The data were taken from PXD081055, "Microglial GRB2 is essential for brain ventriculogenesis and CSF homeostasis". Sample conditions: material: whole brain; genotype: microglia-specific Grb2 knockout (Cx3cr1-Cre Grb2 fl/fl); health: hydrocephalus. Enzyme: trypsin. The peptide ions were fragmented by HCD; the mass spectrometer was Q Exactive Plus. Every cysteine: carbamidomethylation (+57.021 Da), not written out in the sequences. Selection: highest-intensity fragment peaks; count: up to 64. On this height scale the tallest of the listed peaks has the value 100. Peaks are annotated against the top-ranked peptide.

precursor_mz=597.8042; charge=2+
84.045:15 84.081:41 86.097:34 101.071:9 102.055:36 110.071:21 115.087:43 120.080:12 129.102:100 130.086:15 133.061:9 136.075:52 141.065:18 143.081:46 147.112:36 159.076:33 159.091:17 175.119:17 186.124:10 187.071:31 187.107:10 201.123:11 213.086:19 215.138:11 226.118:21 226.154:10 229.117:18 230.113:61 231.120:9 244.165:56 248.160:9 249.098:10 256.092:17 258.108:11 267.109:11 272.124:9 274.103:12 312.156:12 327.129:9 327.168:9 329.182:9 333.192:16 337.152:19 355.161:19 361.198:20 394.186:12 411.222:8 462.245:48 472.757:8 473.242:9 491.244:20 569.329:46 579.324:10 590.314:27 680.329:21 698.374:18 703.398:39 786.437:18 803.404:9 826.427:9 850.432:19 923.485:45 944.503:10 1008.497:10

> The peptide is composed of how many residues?
The peptide has 11 residues.

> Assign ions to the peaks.
147.112 (y1 +K) | 244.165 (y2 +P) | 569.329 (y5 +PVE) | 698.374 (y6 +E) | 826.427 (y7 +Q) | 923.485 (y8 +P) | 462.245 (y8++) | 143.081 (b2 +AA) | 272.124 (b3 +E) | 129.102 (y1-H2O) | 130.086 (y1-NH3) | 226.154 (y2-H2O) | 115.087 (a2) | 337.152 (int(EPQ-H2O)) | 355.161 (int(EPQ)) | 84.045 (imm(E-H2O)) | 84.081 (imm(K-NH3)) | 101.071 (imm(Q)) | 102.055 (imm(E))

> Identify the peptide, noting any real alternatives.
* AAEPQEPVEPK: 99%
Likely co-fragmented peptide: GESAM(+15.99)LVENTK, charge 2, m/z 597.79; its peaks: 187.071 (b2) | 248.160 (y2) | 274.103 (b3) | 491.244 (y4) | 590.314 (y5) | 703.398 (y6) | 850.432 (y7) | 1008.497 (y9)